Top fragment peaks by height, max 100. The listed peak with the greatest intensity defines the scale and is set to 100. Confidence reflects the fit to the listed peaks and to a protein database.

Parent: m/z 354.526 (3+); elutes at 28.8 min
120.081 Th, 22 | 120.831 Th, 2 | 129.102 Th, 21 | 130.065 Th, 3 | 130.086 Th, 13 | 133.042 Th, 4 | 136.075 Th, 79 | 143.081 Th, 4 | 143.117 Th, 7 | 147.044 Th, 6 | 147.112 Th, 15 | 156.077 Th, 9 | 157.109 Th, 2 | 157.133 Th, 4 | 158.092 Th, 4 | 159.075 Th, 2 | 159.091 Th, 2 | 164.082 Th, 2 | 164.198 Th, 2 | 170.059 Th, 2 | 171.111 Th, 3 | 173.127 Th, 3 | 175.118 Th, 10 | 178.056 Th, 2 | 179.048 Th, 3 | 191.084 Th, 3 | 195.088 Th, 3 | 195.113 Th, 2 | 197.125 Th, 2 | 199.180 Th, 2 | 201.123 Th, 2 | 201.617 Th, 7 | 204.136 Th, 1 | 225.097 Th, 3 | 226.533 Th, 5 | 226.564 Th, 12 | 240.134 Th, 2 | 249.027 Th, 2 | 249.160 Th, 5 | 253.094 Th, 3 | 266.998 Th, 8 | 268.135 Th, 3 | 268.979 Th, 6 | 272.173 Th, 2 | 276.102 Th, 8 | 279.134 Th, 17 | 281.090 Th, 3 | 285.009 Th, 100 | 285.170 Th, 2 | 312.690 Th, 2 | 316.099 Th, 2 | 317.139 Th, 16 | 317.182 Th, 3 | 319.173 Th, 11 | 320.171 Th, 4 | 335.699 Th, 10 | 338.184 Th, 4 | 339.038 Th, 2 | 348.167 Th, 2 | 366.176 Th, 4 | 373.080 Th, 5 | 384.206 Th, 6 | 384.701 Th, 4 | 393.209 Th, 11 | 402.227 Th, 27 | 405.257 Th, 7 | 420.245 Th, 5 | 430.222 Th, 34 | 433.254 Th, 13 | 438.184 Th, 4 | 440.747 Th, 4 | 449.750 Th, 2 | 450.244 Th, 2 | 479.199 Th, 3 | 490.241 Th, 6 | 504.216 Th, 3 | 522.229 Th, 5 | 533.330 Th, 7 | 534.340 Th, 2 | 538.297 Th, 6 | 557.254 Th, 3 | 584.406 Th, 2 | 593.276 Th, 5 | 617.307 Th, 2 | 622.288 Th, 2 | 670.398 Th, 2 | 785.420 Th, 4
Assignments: no ion series assigned
Assignment: none found
Precursor neutral mass: 1060.556 Da

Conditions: Species: Fervidobacterium changbaicum. Sample conditions: strain: CBS-1; genome: CP026721. The proteins had been digested by trypsin. Recorded on Orbitrap Exploris 480.